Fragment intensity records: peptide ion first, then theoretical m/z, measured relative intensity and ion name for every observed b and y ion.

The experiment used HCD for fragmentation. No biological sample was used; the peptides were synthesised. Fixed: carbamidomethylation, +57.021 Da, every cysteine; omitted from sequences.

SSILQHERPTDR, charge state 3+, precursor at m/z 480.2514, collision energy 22
175.071: 7 b2
455.728: 21 y7²⁺
519.757: 36 y8²⁺
576.299: 100 y9²⁺
632.841: 57 y10²⁺
676.357: 14 y11²⁺

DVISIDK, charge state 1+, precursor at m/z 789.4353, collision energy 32
147.113: 17 y1
215.103: 76 b2
262.140: 67 y2
328.187: 52 b3
375.224: 39 y3
415.219: 57 b4
462.256: 100 y4
575.340: 39 y5

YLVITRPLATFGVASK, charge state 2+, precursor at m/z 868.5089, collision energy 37
147.113: 43 y1
234.145: 81 y2
277.155: 100 b2
305.182: 64 y3
376.223: 28 b3
461.272: 12 y5
489.307: 6 b4
666.887: 6 b12²⁺
746.456: 19 b6
990.562: 12 y10
1027.630: 17 b9
1128.678: 19 b10
1247.711: 29 y12
1332.767: 76 b12
1360.795: 10 y13
1431.836: 14 b13
1459.863: 13 y14
1502.873: 10 b14
1589.905: 7 b15

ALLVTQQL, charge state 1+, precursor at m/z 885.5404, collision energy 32
132.102: 3 y1
185.128: 38 b2
260.160: 38 y2
298.213: 100 b3
388.219: 8 y3
397.281: 25 b4
489.267: 11 y4
498.329: 12 b5
588.335: 4 y5
626.387: 6 b6
701.419: 2 y6
754.446: 6 b7

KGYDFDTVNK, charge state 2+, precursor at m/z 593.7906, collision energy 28
147.113: 35 y1
186.124: 11 b2
261.156: 89 y2
349.187: 10 b3
360.224: 10 y3
414.182: 2 b7²⁺
461.272: 48 y4
464.214: 30 b4
576.299: 18 y5
611.282: 11 b5
723.367: 33 y6
726.309: 45 b6
827.357: 28 b7
838.394: 21 y7
926.425: 65 b8
1001.457: 24 y8
1040.468: 30 b9
1058.479: 100 y9

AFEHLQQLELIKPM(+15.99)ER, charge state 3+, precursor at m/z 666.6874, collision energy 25
175.119: 12 y1
219.113: 30 b2
274.628: 5 y4²⁺
304.162: 1 y2
338.676: 23 y5²⁺
348.155: 7 b3
395.218: 12 y6²⁺
427.711: 12 b7²⁺
451.760: 34 y7²⁺
484.253: 27 b8²⁺
485.214: 26 b4
516.281: 12 y8²⁺
548.250: 100 y4
548.775: 41 b9²⁺
572.823: 7 y9²⁺
598.298: 31 b5
605.317: 24 b10²⁺
636.853: 18 y10²⁺
661.859: 4 b11²⁺
676.345: 55 y5
700.882: 53 y11²⁺
726.357: 13 b6
757.424: 70 y12²⁺
789.429: 30 y6
825.953: 48 y13²⁺
854.416: 16 b7
890.475: 36 y14²⁺
902.513: 13 y7
912.472: 4 b15²⁺
967.500: 9 b8
1031.555: 7 y8
1096.542: 23 b9
1144.639: 1 y9
1209.626: 23 b10
1322.710: 16 b11

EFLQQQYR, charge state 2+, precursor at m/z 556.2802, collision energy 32
175.119: 25 y1
277.118: 44 b2
338.182: 32 y2
361.683: 6 y5²⁺
390.202: 4 b3
418.225: 6 y6²⁺
466.241: 39 y3
594.299: 100 y4
722.358: 94 y5
835.442: 60 y6
982.510: 2 y7

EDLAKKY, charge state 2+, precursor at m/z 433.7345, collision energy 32
182.081: 88 y1
245.077: 40 b2
310.176: 100 y2
311.700: 28 y5²⁺
343.198: 13 b6²⁺
369.213: 17 y6²⁺
438.271: 41 y3
509.308: 67 y4
622.392: 29 y5
685.388: 31 b6
737.419: 12 y6

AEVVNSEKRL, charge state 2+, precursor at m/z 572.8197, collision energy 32
201.087: 88 b2
288.203: 4 y2
300.155: 48 b3
373.711: 14 y6²⁺
399.224: 5 b4
416.298: 16 y3
423.246: 24 y7²⁺
472.780: 34 y8²⁺
507.272: 3 b9²⁺
537.301: 9 y9²⁺
545.341: 5 y4
632.373: 21 y5
746.416: 100 y6
845.484: 84 y7
944.552: 41 y8

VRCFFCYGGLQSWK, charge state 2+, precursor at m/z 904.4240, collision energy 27
147.113: 48 y1
256.177: 16 b2
333.192: 72 y2
420.224: 100 y3
548.283: 30 y4
563.276: 13 b4
574.244: 13 b9²⁺
630.786: 9 b10²⁺
661.367: 11 y5
694.816: 13 b11²⁺
710.344: 35 b5
718.388: 13 y6
738.332: 42 b12²⁺
775.410: 45 y7
854.890: 11 y13²⁺
870.375: 28 b6
938.473: 16 y8
1033.438: 38 b7
1090.460: 22 b8
1098.504: 26 y9
1147.481: 35 b9
1260.565: 58 b10
1388.624: 80 b11
1475.656: 71 b12
1552.671: 21 y12
1661.735: 35 b13

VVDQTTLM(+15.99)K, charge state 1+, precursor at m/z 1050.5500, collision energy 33
147.113: 9 y1
199.144: 39 b2
294.148: 100 y2
314.171: 29 b3
407.232: 78 y3
442.230: 45 b4
508.280: 95 y4
543.277: 56 b5
609.328: 55 y5
644.325: 53 b6
737.386: 31 y6
757.409: 40 b7
852.413: 31 y7
904.444: 7 b8
951.482: 11 y8

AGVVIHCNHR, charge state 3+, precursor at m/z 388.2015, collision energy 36
129.066: 14 b2
175.119: 60 y1
228.134: 5 b3
293.629: 4 y4²⁺
312.178: 14 y2
362.159: 80 y5²⁺
418.701: 8 y6²⁺
426.221: 25 y3
468.235: 4 y7²⁺
586.251: 100 y4
723.310: 75 y5
836.394: 30 y6
935.463: 7 y7

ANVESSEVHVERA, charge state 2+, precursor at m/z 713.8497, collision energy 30
186.087: 100 b2
246.156: 9 y2
285.156: 39 b3
375.199: 23 y3
414.198: 11 b4
474.267: 24 y4
507.254: 16 y9²⁺
571.775: 13 y10²⁺
611.326: 51 y5
621.310: 37 y11²⁺
678.331: 20 y12²⁺
710.394: 36 y6
839.437: 20 y7
926.469: 33 y8
1013.501: 72 y9
1052.501: 8 b10
1142.544: 70 y10
1241.612: 22 y11

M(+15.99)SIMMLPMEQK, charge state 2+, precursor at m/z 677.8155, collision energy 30
147.113: 7 y1
235.075: 34 b2
275.171: 10 y2
348.159: 59 b3
404.214: 8 y3
479.199: 9 b4
535.254: 4 y4
610.240: 4 b5
632.307: 100 y5
745.391: 32 y6
876.432: 35 y7
1007.472: 60 y8
1120.556: 15 y9
1207.588: 8 y10